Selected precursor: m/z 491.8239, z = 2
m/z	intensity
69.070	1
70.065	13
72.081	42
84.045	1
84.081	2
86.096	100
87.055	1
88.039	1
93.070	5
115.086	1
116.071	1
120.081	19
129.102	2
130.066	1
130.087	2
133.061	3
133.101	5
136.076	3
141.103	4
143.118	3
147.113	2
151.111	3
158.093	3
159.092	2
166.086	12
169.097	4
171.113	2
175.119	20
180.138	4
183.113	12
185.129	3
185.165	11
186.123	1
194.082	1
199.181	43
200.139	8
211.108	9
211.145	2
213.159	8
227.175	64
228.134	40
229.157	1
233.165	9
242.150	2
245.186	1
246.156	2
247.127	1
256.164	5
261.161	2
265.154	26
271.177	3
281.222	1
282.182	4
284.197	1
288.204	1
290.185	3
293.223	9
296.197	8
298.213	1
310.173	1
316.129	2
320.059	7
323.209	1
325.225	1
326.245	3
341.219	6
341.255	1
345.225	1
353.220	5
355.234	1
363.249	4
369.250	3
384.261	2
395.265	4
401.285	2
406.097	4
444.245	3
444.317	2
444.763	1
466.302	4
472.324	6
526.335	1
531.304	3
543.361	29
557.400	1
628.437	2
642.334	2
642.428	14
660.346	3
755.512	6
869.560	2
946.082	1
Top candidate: LNLVAALIR
Probability correct: 99%
Modifications: none
Theoretical neutral mass: 981.6335 Da
Intensity explained: 66%
Bonds covered: 8 of 8
Precursor neutral mass: 981.633 Da
Stretches of unproven order: none
Fragment matches: {"y1": 175.119, "y2": 288.204, "y3": 401.285, "y4": 472.324, "y5": 543.361, "y6": 642.428, "y7": 755.512, "y8": 869.560, "b2": 228.134, "b3": 341.219, "y1-NH3": 158.093, "y2-NH3": 271.177, "y3-NH3": 384.261, "y5-NH3": 526.335, "b2-NH3": 211.108, "b3-H2O": 323.209, "a2": 200.139, "internal VA-CO": 143.118, "internal VA": 171.113, "internal AL": 185.129, "internal LV-CO": 185.165, "internal LI-CO": 199.181, "internal LV": 213.159, "internal LI": 227.175, "internal VAA": 242.150, "internal AAL": 256.164, "internal LVA": 284.197, "internal ALI": 298.213, "internal LVAA": 355.234, "internal AALI": 369.250, "immonium V": 72.081, "immonium L/I": 86.096, "immonium N": 87.055}

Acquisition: Digestion of the proteins employed trypsin. Instrument: Q Exactive, HCD.